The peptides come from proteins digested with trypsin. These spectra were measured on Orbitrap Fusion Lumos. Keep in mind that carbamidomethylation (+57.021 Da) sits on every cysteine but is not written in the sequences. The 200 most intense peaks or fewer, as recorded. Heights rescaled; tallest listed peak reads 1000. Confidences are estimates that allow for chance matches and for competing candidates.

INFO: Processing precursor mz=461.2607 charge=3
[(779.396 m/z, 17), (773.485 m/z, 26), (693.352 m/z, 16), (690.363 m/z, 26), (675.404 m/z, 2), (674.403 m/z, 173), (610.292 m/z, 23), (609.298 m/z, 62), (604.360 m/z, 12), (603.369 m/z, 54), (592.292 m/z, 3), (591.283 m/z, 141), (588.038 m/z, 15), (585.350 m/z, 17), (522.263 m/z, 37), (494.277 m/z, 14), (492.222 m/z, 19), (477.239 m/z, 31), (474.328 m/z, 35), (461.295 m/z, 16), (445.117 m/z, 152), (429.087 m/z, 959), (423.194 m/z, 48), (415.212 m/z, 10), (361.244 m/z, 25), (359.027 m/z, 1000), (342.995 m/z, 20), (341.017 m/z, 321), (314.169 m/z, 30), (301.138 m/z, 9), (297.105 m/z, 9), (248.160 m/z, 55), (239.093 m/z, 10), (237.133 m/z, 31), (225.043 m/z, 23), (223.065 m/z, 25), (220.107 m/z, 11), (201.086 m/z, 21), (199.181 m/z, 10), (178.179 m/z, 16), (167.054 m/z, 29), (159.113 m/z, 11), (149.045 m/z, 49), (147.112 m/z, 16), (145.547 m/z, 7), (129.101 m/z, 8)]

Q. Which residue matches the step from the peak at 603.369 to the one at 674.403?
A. Measured gap 71.034 versus residue mass 71.037: a match to alanine (A).

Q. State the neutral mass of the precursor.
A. 1380.760 Da, calculated as (m/z − 1.00728) × 3.

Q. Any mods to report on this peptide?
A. No modifications to list.

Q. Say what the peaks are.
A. 147.112 y1 +K | 248.160 y2 +T | 361.244 y3 +I | 474.328 y4 +L | 603.369 y5 +E | 674.403 y6 +A | 773.485 y7 +V | 237.133 b2 +VH | 423.194 b4 +GE | 522.263 b5 +V | 609.298 b6 +S | 779.396 b8 +VA | 129.101 y1-H2O | 585.350 y5-H2O | 591.283 b6-H2O | 690.363 b7-H2O | 314.169 internal AEL | 675.404 y6 iso1

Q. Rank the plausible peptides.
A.
  VHGEVSVAELITK (99%)

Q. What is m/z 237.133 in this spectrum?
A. The m/z 237.133 peak is b2, meaning the first 2 residues (VH), charge 1+.

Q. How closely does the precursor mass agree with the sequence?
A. That is an error of -0.7 ppm, since the calculated m/z is 461.2610.

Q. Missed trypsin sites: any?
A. None present.